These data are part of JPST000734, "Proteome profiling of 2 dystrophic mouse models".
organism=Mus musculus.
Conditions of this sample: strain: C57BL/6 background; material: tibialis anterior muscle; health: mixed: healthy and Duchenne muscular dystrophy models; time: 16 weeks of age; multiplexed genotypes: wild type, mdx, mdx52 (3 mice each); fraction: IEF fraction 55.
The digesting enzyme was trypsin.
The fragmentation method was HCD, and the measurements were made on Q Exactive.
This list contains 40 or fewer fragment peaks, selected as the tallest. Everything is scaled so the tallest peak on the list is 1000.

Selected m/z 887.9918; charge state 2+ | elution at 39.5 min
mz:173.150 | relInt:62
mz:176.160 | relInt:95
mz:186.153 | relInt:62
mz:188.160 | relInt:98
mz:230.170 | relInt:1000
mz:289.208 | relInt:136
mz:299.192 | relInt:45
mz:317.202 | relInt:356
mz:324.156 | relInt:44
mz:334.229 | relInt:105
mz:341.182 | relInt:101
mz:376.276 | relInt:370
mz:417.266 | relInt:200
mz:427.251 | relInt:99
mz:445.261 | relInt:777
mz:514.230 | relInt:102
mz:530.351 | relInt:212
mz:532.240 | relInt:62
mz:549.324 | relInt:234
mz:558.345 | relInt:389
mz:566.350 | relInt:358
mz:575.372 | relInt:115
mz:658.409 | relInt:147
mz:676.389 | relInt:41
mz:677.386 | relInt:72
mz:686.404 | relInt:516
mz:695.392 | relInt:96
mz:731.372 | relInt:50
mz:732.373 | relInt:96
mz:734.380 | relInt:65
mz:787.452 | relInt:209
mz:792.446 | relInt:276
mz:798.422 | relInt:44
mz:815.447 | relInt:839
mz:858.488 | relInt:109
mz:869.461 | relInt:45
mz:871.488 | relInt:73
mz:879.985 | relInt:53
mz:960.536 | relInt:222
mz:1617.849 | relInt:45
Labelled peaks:
m/z 376.28: y1+
m/z 566.35: y2+
m/z 695.39: y3+
m/z 792.45: y4+
m/z 960.54: y6+
m/z 317.20: b1+
m/z 445.26: b2+
m/z 558.35: b3+
m/z 686.40: b4+
m/z 815.45: b5+
m/z 549.32: y2-NH3+
m/z 677.39: y3-H2O+
m/z 871.49: y5-H2O+
m/z 427.25: b2-H2O+
m/z 798.42: b5-NH3+
m/z 869.46: b6-NH3+
m/z 289.21: a1+
m/z 417.27: a2+
m/z 530.35: a3+
m/z 658.41: a4+
m/z 787.45: a5+
m/z 324.16: internal-PPE
m/z 514.23: internal-PPEW[+3.9949]
m/z 230.17: tag ion
Assignment: [+229.1629]-SQLQEAPPEW[+3.9949]K[+229.1629]
Estimated confidence: high
Modified residues: a TMT 6/10/11-plex tag on the N-terminus, oxidation to kynurenine on W10 and a TMT 6/10/11-plex tag on K11
Molecular formula: C74[13C]8H129N17[15N]2O24
Bond coverage: 9 of 10
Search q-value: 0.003
Species: Mus musculus
Measured neutral mass: 1773.969 Da
Residues whose order the peaks leave open: A6-P7